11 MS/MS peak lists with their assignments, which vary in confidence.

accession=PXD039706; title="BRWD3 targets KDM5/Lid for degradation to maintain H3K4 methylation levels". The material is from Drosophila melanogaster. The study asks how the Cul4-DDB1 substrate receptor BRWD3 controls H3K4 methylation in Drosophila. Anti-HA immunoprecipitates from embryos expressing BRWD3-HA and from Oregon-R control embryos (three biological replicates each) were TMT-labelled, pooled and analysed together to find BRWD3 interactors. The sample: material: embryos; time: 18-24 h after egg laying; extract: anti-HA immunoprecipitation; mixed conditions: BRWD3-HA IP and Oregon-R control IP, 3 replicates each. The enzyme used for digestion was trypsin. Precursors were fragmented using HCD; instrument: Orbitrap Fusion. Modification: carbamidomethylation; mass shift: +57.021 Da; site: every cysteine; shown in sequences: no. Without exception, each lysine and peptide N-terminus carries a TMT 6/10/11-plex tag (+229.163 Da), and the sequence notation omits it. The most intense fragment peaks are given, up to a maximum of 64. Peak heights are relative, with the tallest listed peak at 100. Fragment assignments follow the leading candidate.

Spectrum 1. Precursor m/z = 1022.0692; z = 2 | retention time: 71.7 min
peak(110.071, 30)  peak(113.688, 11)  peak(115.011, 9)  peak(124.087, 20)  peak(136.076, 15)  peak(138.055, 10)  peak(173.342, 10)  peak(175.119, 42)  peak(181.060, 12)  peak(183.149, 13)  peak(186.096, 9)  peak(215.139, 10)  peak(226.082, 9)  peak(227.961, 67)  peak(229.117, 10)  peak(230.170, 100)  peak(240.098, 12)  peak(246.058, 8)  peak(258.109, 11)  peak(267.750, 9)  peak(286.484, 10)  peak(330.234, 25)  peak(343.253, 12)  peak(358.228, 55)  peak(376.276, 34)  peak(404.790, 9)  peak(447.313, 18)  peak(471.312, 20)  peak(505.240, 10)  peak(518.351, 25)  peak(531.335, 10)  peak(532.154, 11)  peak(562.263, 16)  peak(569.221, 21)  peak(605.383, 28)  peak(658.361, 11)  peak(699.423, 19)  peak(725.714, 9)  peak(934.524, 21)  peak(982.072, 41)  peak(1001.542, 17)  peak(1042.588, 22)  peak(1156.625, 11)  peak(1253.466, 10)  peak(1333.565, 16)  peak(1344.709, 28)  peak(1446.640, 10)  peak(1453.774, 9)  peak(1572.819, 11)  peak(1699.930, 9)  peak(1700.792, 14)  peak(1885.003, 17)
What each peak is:
175.119  y1
1042.588  y9
1156.625  y10
1344.709  y12
1572.819  y14
358.228  b1
471.312  b2
699.423  b4
1001.542  b7
330.234  a1
230.170  cleaved tag
Possible sequences:
1) QLLDSTNPQETISVLR (prob. 0.90)

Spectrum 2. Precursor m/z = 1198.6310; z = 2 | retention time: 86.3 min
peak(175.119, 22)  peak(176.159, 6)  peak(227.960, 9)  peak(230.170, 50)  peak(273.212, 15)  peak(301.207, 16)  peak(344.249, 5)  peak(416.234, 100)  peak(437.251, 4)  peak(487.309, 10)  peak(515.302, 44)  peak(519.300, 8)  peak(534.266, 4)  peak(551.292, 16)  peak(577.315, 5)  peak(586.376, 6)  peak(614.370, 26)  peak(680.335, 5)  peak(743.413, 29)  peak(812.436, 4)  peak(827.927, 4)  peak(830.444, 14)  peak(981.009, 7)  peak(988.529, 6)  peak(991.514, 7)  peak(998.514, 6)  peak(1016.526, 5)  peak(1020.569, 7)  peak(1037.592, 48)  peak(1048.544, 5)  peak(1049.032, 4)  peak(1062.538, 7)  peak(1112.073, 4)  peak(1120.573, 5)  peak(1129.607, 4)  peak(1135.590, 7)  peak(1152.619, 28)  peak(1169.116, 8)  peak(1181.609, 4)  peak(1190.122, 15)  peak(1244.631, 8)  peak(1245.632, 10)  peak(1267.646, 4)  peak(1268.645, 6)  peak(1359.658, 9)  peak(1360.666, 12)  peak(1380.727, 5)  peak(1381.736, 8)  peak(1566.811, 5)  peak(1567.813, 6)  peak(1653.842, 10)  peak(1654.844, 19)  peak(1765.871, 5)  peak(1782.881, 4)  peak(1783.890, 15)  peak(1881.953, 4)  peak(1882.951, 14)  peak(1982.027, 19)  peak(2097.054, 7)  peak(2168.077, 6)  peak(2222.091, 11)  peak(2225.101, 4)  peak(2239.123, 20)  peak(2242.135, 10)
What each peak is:
175.119  y1
437.251  y3
551.292  y4
680.335  y5
1037.592  y6
1152.619  y7
1267.646  y8
1380.727  y9
1566.811  y10
1653.842  y11
1782.881  y12
1881.953  y13
301.207  b1
416.234  b2
515.302  b3
614.370  b4
743.413  b5
830.444  b6
1016.526  b7
1129.607  b8
1244.631  b9
1359.658  b10
534.266  y4-NH3
1020.569  y6-NH3
1135.590  y7-NH3
1765.871  y12-NH3
812.436  b6-H2O
998.514  b7-H2O
273.212  a1
487.309  a3
586.376  a4
988.529  a7
1190.122  precursor-NH3 2+
230.170  cleaved tag
1245.632  b9 13C
1268.645  y8 13C
1360.666  b10 13C
1381.736  y9 13C
1567.813  y10 13C
1654.844  y11 13C
Possible sequences:
1) ADVVESWIDDKENYVR (prob. 0.99)

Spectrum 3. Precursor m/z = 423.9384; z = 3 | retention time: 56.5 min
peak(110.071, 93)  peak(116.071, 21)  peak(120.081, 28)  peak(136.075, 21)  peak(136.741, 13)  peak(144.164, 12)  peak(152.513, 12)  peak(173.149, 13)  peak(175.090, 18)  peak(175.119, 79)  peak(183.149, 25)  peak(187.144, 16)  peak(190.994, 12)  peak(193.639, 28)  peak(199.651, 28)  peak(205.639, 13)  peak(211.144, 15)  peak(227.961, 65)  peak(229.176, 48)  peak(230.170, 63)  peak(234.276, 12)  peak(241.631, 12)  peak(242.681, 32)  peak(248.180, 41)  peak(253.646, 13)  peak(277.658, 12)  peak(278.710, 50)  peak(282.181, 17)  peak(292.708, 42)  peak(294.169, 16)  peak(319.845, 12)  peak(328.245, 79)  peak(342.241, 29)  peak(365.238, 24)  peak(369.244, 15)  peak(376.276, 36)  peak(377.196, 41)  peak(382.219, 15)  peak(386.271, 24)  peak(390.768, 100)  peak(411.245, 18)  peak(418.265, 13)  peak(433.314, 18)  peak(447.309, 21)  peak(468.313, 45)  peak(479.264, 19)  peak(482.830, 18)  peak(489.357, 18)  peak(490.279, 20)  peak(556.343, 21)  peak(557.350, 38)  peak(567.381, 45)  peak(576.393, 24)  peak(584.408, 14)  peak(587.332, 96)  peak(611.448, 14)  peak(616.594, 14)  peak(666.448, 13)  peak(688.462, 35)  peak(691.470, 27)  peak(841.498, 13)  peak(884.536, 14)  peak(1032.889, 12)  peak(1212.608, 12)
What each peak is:
175.119  y1
377.196  y3
490.279  y4
587.332  y5
294.169  y5 2+
884.536  y8
386.271  b1
193.639  b1 2+
584.408  b3
292.708  b3 2+
342.241  b4 2+
390.768  b5 2+
447.309  b6 2+
482.830  b7 2+
468.313  b2-NH3
567.381  b3-NH3
666.448  b4-NH3
418.265  precursor-NH3 3+
282.181  int(PIA)
230.170  cleaved tag
Possible sequences:
1) RVVVPIAMR (prob. 0.99)

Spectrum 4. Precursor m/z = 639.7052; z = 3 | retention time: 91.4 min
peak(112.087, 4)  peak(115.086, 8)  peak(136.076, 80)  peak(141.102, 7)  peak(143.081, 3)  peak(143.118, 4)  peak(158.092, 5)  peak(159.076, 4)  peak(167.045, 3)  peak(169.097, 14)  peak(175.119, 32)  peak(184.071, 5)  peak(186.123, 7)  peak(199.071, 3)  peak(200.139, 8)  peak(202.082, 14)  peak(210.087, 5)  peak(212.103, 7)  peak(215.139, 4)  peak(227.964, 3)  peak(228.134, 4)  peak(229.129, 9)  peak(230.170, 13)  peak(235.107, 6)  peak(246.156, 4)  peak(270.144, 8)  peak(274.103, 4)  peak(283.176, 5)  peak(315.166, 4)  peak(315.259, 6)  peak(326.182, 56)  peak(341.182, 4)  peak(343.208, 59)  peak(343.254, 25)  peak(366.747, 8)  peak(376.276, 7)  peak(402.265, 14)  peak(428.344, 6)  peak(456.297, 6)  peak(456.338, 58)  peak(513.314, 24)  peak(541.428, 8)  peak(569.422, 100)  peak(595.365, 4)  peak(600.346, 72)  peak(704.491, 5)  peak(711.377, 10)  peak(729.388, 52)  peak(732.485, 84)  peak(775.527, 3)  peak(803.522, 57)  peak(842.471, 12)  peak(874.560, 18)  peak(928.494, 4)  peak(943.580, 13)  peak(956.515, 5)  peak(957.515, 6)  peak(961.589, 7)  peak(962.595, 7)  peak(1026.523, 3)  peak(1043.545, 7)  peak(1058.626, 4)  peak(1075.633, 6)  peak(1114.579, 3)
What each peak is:
175.119  y1
246.156  y2
343.208  y3
456.297  y4
513.314  y5
600.346  y6
729.388  y7
842.471  y8
956.515  y9
1043.545  y10
1114.579  y11
343.254  b1
456.338  b2
569.422  b3
732.485  b4
803.522  b5
874.560  b6
961.589  b7
1075.633  b8
158.092  y1-NH3
229.129  y2-NH3
326.182  y3-NH3
711.377  y7-H2O
1026.523  y10-NH3
943.580  b7-H2O
315.259  a1
428.344  a2
541.428  a3
704.491  a4
775.527  a5
115.086  int(AA-CO)
141.102  int(PA-CO)
143.081  int(AA)
159.076  int(AS)
169.097  int(PA)
184.071  int(SN-H2O)
200.139  int(NL-CO)
202.082  int(SN)
228.134  int(NL)
235.107  int(YA)
274.103  int(ESG)
315.166  int(SNL)
112.087  R-NH3 immonium
136.076  Y immonium
230.170  cleaved tag
957.515  y9 13C
962.595  b7 13C
Possible sequences:
1) LLIYAASNLESGIPAR (prob. 0.99)

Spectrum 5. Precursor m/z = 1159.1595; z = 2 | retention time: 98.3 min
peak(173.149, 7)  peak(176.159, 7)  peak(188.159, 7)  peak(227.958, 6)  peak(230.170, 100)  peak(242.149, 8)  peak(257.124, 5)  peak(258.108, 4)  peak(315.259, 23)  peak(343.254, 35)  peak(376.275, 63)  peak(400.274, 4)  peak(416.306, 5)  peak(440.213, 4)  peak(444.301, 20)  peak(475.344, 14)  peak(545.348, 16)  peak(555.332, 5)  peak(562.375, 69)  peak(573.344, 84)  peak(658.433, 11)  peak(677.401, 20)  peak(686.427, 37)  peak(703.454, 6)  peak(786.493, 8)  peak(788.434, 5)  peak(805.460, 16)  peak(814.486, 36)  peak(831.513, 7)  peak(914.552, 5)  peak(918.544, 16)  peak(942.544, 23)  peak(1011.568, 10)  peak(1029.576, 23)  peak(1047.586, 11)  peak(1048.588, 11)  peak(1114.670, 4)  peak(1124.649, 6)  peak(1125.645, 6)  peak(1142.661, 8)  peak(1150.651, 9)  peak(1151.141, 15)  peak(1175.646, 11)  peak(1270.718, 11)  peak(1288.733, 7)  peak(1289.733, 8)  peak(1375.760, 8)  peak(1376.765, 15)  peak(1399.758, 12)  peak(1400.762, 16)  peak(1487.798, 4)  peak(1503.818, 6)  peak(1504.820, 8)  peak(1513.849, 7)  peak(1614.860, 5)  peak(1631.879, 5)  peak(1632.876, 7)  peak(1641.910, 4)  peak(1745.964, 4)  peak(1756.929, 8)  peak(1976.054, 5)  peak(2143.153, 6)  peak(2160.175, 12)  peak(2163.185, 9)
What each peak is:
376.275  y1
475.344  y2
562.375  y3
677.401  y4
805.460  y5
918.544  y6
1047.586  y7
1175.646  y8
1288.733  y9
1375.760  y10
1503.818  y11
1631.879  y12
343.254  b1
444.301  b2
573.344  b3
686.427  b4
814.486  b5
942.544  b6
1029.576  b7
1142.661  b8
1270.718  b9
1399.758  b10
788.434  y5-NH3
1614.860  y12-NH3
555.332  b3-H2O
1011.568  b7-H2O
1124.649  b8-H2O
315.259  a1
416.306  a2
545.348  a3
658.433  a4
786.493  a5
914.552  a6
1114.670  a8
242.149  int(IQ)
257.124  int(QQ)
258.108  int(QE)
230.170  cleaved tag
1048.588  y7 13C
1125.645  b8-H2O 13C
1289.733  y9 13C
1400.762  b10 13C
1504.820  y11 13C
1632.876  y12 13C
Possible sequences:
1) LTEIQQSLQELQDSVK (prob. 0.99)

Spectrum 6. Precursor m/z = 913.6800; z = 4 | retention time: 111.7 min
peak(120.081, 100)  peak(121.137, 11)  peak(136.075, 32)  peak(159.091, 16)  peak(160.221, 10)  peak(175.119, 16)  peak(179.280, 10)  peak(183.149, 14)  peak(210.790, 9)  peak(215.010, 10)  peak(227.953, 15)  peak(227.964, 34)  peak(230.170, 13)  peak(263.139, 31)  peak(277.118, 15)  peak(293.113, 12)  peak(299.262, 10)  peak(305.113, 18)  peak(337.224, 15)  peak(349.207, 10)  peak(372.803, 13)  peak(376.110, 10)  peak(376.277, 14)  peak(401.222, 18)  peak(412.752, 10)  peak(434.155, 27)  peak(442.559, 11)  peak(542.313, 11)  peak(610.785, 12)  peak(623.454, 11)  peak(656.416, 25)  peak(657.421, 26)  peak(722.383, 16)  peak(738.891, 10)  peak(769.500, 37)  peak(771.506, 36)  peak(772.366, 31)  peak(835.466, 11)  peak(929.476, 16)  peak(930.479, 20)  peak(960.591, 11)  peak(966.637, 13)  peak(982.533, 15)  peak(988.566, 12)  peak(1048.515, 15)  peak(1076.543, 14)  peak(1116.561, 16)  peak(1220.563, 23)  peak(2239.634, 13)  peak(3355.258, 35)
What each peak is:
175.119  y1
722.383  y6
835.466  y7
982.533  y8
542.313  b3
772.366  b5
1048.515  b7
1220.563  b9
434.155  int(GMMN)
120.081  F immonium
136.075  Y immonium
230.170  cleaved tag
Possible sequences:
1) NPTDDYLDGMMNEAPGPINFTM(ox)FLTLFGER (prob. 0.50)
2) NPTDDYLDGMM(ox)NEAPGPINFTMFLTLFGER (prob. 0.20)
3) NPTDDYLDGM(ox)MNEAPGPINFTMFLTLFGER (prob. 0.15)
The fragments leave the site open.

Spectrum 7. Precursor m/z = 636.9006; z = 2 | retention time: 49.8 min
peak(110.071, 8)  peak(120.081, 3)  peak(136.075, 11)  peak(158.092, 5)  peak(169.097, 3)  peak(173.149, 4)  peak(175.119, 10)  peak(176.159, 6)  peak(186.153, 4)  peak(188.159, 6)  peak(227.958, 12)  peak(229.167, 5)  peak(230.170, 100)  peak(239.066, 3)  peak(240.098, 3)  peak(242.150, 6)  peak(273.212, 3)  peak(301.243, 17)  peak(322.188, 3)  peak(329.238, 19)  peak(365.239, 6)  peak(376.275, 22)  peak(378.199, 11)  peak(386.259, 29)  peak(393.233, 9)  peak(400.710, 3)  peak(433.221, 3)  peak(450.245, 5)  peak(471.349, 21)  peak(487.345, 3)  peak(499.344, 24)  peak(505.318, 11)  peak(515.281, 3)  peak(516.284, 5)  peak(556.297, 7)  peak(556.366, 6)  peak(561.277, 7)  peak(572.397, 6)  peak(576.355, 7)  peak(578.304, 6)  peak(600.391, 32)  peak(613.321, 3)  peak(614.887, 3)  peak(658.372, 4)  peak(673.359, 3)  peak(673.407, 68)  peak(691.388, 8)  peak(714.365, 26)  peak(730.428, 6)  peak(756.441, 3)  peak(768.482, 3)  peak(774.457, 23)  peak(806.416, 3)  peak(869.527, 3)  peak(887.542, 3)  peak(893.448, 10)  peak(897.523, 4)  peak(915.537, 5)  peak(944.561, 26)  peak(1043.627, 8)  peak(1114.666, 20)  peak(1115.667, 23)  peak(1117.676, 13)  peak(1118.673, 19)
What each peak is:
376.275  y1
505.318  y2
576.355  y3
673.407  y4
774.457  y5
887.542  y6
944.561  y7
329.238  b1
386.259  b2
499.344  b3
600.391  b4
768.482  b6
897.523  b7
756.441  y5-H2O
869.527  y6-H2O
301.243  a1
471.349  a3
572.397  a4
169.097  int(PA)
230.170  cleaved tag
Possible sequences:
1) VGITPAEK (prob. 0.99)

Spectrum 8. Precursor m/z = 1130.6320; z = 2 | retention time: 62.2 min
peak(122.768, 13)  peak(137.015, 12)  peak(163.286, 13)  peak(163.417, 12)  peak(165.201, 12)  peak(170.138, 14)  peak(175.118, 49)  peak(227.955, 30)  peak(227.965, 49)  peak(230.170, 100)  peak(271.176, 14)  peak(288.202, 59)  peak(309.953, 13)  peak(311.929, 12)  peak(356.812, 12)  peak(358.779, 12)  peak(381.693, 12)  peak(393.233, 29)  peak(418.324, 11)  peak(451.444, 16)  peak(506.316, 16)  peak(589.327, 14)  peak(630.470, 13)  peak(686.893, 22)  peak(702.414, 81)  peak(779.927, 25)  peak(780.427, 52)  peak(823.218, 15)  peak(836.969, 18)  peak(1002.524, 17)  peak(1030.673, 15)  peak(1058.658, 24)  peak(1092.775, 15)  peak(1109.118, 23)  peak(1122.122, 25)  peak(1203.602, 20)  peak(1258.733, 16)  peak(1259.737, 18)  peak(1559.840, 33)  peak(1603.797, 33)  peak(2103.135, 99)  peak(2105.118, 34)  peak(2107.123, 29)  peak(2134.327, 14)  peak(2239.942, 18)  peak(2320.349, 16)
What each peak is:
175.118  y1
288.202  y2
589.327  y5
702.414  y6
1002.524  y9
1058.658  b6
1258.733  b8
686.893  b9 2+
779.927  b11 2+
271.176  y2-NH3
630.470  a2
1122.122  precursor-NH3 2+
230.170  cleaved tag
1259.737  b8 13C
Possible sequences:
1) AKGTLEAENADLATELR (prob. 0.90)

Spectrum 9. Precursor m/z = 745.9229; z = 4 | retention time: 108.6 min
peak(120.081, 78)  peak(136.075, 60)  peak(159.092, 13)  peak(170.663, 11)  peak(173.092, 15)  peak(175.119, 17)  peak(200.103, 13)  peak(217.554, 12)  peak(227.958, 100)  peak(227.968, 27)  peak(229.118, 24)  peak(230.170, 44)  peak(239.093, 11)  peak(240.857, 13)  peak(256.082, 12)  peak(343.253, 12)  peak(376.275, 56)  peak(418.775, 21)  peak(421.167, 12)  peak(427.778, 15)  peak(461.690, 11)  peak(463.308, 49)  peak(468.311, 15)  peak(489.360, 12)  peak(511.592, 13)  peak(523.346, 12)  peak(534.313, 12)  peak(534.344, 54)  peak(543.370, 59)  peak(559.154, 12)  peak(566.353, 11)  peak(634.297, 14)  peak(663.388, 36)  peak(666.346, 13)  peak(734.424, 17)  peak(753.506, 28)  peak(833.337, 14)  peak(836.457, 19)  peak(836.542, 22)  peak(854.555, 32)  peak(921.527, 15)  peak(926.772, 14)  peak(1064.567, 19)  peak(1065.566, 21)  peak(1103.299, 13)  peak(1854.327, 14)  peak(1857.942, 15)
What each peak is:
376.275  y1
463.308  y2
534.344  y3
663.388  y4
734.424  y5
543.370  b3
753.506  b5
854.555  b6
836.542  b6-H2O
200.103  int(AQ)
229.118  int(VE)
120.081  F immonium
136.075  Y immonium
230.170  cleaved tag
Possible sequences:
1) VTLPLTVEEYQVAQLFSVAEASK (prob. 0.90)

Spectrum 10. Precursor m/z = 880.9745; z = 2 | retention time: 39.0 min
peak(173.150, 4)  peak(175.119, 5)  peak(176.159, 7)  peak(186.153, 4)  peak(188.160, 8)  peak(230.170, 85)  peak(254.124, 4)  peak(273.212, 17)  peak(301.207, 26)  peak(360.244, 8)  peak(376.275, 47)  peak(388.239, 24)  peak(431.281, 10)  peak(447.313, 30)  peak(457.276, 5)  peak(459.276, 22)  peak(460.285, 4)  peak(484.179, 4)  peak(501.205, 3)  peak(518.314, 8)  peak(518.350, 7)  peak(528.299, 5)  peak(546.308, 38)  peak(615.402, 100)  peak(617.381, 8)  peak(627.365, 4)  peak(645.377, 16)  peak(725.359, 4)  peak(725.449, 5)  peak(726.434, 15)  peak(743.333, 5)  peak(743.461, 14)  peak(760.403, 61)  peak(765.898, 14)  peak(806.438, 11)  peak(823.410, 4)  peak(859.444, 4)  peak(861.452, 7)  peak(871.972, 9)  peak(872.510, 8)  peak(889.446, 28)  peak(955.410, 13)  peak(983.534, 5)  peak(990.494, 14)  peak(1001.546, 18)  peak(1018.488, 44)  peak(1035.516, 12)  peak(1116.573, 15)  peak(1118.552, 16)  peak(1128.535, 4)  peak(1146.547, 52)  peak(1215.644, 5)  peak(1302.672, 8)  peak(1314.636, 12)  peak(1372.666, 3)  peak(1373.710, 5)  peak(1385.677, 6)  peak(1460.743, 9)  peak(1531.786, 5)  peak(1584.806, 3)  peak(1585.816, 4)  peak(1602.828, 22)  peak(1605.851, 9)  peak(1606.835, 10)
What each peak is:
376.275  y1
447.313  y2
518.350  y3
615.402  y4
743.461  y5
872.510  y6
1001.546  y7
1116.573  y8
1215.644  y9
1302.672  y10
1373.710  y11
1460.743  y12
301.207  b1
388.239  b2
459.276  b3
546.308  b4
645.377  b5
760.403  b6
889.446  b7
1018.488  b8
1146.547  b9
1314.636  b11
1385.677  b12
726.434  y5-NH3
983.534  y7-H2O
528.299  b4-H2O
627.365  b5-H2O
1128.535  b9-H2O
273.212  a1
360.244  a2
431.281  a3
518.314  a4
617.381  a5
861.452  a7
990.494  a8
1118.552  a9
871.972  precursor-H2O 2+
230.170  cleaved tag
Possible sequences:
1) ASASVDEEQPAAK (prob. 0.99)

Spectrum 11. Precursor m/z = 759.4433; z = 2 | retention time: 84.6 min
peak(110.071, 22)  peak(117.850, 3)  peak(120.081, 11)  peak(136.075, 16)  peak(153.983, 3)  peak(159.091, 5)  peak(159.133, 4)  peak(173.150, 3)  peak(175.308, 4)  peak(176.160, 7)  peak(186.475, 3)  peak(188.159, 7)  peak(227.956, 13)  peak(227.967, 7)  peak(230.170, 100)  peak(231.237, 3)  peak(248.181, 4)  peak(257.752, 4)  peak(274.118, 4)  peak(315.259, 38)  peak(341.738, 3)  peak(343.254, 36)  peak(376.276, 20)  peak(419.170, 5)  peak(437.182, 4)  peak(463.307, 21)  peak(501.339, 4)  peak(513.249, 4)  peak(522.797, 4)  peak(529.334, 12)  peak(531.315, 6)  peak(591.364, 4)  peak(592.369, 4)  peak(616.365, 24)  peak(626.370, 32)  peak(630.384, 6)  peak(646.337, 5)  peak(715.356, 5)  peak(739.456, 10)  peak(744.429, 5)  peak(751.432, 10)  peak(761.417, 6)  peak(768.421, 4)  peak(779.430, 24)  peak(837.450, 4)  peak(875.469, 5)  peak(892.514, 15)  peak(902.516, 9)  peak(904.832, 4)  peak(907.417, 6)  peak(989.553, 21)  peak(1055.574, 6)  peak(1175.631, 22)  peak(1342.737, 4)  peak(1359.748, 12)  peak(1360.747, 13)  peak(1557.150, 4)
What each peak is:
376.276  y1
463.307  y2
626.370  y3
739.456  y4
902.516  y5
989.553  y6
1175.631  y7
343.254  b1
529.334  b2
616.365  b3
779.430  b4
892.514  b5
1055.574  b6
761.417  b4-H2O
315.259  a1
501.339  a2
751.432  a4
274.118  int(WS)
419.170  int(WSY-H2O)
437.182  int(WSY)
136.075  Y immonium
159.091  W immonium
230.170  cleaved tag
Possible sequences:
1) IWSYIYSK (prob. 0.99)